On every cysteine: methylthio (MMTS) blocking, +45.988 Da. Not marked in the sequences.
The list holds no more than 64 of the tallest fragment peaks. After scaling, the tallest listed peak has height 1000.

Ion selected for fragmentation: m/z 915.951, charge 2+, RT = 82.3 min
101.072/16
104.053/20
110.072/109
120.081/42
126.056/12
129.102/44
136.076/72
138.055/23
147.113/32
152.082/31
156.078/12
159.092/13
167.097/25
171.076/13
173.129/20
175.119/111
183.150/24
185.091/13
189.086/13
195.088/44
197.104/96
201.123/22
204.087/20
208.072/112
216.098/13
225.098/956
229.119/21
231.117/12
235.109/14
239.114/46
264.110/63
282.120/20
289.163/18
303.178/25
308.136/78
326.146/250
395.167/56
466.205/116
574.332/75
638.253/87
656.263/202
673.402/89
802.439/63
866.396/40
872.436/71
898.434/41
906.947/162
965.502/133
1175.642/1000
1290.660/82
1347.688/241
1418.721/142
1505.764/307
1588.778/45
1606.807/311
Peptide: SHTSAGDPIYEVASLQR
P(correct): 99%
Modified residues: none
Elemental formula: C78H123N23O28
Theoretical neutral mass: 1829.8908 Da
Explained intensity: 89%
Bonds covered: 13 of 16
Neutral mass: 1829.887 Da
Order not fixed by the main ion series: P8-I9, A13-L15
What each peak is: 175.119 [y1] | 303.178 [y2] | 574.332 [y5] | 673.402 [y6] | 802.439 [y7] | 965.502 [y8] | 1175.642 [y10] | 1290.660 [y11] | 1347.688 [y12] | 1418.721 [y13] | 1505.764 [y14] | 1606.807 [y15] | 872.436 [y16²⁺] | 225.098 [b2] | 326.146 [b3] | 656.263 [b7] | 866.396 [b9] | 1588.778 [y15-H2O] | 308.136 [b3-H2O] | 395.167 [b4-H2O] | 466.205 [b5-H2O] | 638.253 [b7-H2O] | 197.104 [a2] | 906.947 [precursor-H2O²⁺] | 171.076 [int TS-H2O] | 173.129 [int SL-CO] | 189.086 [int TS] | 201.123 [int SL] | 216.098 [int SAG] | 229.119 [int EV] | 239.114 [int HT] | 101.072 [imm Q] | 110.072 [imm H] | 136.076 [imm Y]

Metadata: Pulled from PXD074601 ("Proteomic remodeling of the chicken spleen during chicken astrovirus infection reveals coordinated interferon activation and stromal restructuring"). The sample originates from Gallus gallus. Experimental condition: strain: specific-pathogen-free White Leghorn; material: spleen; time: 4 days post-infection. The proteins were cleaved with trypsin. MS used: Q Exactive.